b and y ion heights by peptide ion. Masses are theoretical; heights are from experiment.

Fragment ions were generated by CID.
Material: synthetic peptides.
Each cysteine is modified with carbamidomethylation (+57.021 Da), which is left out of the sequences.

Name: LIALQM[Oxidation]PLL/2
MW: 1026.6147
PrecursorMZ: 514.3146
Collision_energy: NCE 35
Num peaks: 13
227.175 12 b2
245.186 28 y2
298.213 11 b3
342.239 100 y3
411.297 23 b4
489.274 73 y4
539.355 60 b5
617.333 20 y5
686.391 100 b6
730.417 7 y6
783.443 19 b7
801.454 12 y7
896.527 61 b8

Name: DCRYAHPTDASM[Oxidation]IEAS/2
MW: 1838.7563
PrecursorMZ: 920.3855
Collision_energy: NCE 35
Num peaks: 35
276.065 1 b2
306.130 1 y3
419.214 1 y4
432.166 2 b3
501.217 1 b8^2+
558.730 2 b9^2+
566.249 2 y5
594.249 2 b10^2+
595.229 3 b4
623.274 1 y12^2+
637.765 3 b11^2+
653.281 3 y6
666.266 14 b5
704.806 3 y13^2+
711.282 18 b12^2+
724.318 6 y7
767.824 29 b13^2+
803.325 79 b6
832.346 49 b14^2+
839.345 4 y8
862.872 69 y15^2+
867.864 100 b15^2+
900.378 4 b7
940.393 1 y9
1001.426 4 b8
1037.446 33 y10
1116.453 23 b9
1174.505 8 y11
1187.490 5 b10
1245.542 3 y12
1274.522 2 b11
1408.605 2 y13
1421.557 2 b12
1534.641 1 b13
1663.684 1 b14

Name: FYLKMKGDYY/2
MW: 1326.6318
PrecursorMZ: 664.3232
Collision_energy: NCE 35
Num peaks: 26
311.139 73 b2
323.148 1 y5^2+
342.183 1 b5^2+
345.145 35 y2
388.668 2 y6^2+
406.230 2 b6^2+
424.223 15 b3
434.741 1 b7^2+
452.715 9 y7^2+
460.171 1 y3
492.255 8 b8^2+
509.257 40 y8^2+
517.193 4 y4
552.318 10 b4
573.786 51 b9^2+
590.789 37 y9^2+
645.288 27 y5
683.359 19 b5
776.328 79 y6
811.453 18 b6
868.475 6 b7
904.423 85 y7
983.502 47 b8
1017.507 100 y8
1146.565 15 b9
1180.571 3 y9

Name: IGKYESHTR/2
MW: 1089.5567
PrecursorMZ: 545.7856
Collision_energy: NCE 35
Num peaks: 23
171.113 1 b2
175.119 6 y1
276.167 10 y2
296.160 1 b5^2+
299.208 13 b3
315.154 2 y5^2+
339.676 1 b6^2+
396.685 5 y6^2+
408.206 2 b7^2+
413.226 10 y3
458.730 4 b8^2+
460.733 95 y7^2+
462.271 38 b4
489.244 67 y8^2+
500.258 47 y4
591.314 15 b5
629.300 58 y5
678.346 6 b6
792.363 100 y6
815.405 10 b7
916.452 7 b8
920.458 4 y7
977.480 5 y8

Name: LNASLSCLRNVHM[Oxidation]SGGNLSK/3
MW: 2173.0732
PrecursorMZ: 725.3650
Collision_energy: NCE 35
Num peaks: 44
228.134 16 b2
231.140 1 y4^2+
234.145 3 y2
259.650 1 y5^2+
288.161 1 y6^2+
299.171 6 b3
331.677 1 y7^2+
347.229 1 y3
386.203 5 b4
405.195 1 y8^2+
461.272 1 y4
473.724 14 y9^2+
499.287 5 b5
508.271 2 b9^2+
518.293 4 y5
523.258 4 y10^2+
565.293 4 b10^2+
575.315 12 y6
580.280 3 y11^2+
586.320 5 b6
614.827 7 b11^2+
658.330 18 y12^2+
662.347 21 y7
683.356 35 b12^2+
714.872 14 y13^2+
746.350 5 b7
756.874 7 b13^2+
794.888 24 y14^2+
800.390 6 b14^2+
809.382 19 y8
838.404 100 y15^2+
857.412 5 b16^2+
859.434 3 b8
894.946 68 y16^2+
914.433 8 b17^2+
946.441 20 y9
1014.491 31 b19^2+
1015.535 8 b9
1045.510 1 y10
1129.578 4 b10
1159.552 2 y11
1228.647 11 b11
1365.706 3 b12
1512.741 1 b13

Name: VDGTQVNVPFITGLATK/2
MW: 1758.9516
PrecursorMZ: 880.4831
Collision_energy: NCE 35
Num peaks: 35
248.160 1 y2
272.124 1 b3
319.198 2 y3
373.172 1 b4
432.282 1 y4
474.282 1 y9^2+
489.303 4 y5
501.230 5 b5
580.837 1 y11^2+
590.351 9 y6
600.299 8 b6
630.372 1 y12^2+
694.401 1 y13^2+
703.435 3 y7
714.342 8 b7
744.925 1 y14^2+
773.435 4 y15^2+
813.410 32 b8
830.949 1 y16^2+
850.503 3 y8
910.463 1 b9
947.556 100 y9
1046.625 16 y10
1057.531 2 b10
1160.667 45 y11
1170.615 5 b11
1259.736 17 y12
1271.663 2 b12
1328.684 1 b13
1387.794 3 y13
1441.769 3 b14
1488.842 1 y14
1512.806 2 b15
1545.864 1 y15
1613.853 1 b16

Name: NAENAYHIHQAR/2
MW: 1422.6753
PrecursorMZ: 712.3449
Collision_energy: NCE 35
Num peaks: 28
246.156 7 y2
315.130 13 b3
374.215 21 y3
381.212 3 y6^2+
429.173 2 b4
457.212 1 b8^2+
462.744 5 y7^2+
498.262 5 y8^2+
500.210 20 b5
511.274 100 y4
525.741 2 b9^2+
555.284 38 y9^2+
589.771 3 b10^2+
619.805 17 y10^2+
624.358 50 y5
625.289 20 b11^2+
655.323 23 y11^2+
663.273 8 b6
761.417 77 y6
800.332 24 b7
913.416 49 b8
924.480 48 y7
995.517 15 y8
1050.475 18 b9
1109.560 26 y9
1178.534 7 b10
1238.603 6 y10
1249.571 11 b11

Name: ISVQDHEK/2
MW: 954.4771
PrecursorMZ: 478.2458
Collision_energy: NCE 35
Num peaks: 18
147.113 6 y1
201.123 18 b2
264.624 1 y4^2+
276.155 10 y2
300.192 2 b3
340.672 4 b6^2+
378.188 61 y6^2+
405.193 8 b7^2+
413.214 30 y3
421.704 100 y7^2+
428.250 5 b4
528.241 24 y4
543.277 15 b5
656.300 40 y5
680.336 16 b6
755.368 59 y6
809.379 25 b7
842.400 35 y7

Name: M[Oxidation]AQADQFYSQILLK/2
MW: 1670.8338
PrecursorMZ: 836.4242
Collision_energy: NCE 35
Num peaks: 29
260.197 12 y2
347.138 31 b3
373.281 39 y3
418.175 19 b4
432.763 1 y7^2+
486.365 28 y4
506.297 2 y8^2+
533.202 27 b5
570.327 2 y9^2+
614.424 19 y5
661.261 23 b6
663.359 3 y11^2+
701.456 100 y6
727.388 45 y12^2+
762.906 6 y13^2+
808.329 48 b7
864.519 92 y7
971.393 34 b8
1011.587 88 y8
1058.425 10 b9
1139.646 74 y9
1186.483 23 b10
1254.673 85 y10
1299.567 46 b11
1325.710 95 y11
1412.651 35 b12
1453.769 22 y12
1524.806 5 y13
1525.736 35 b13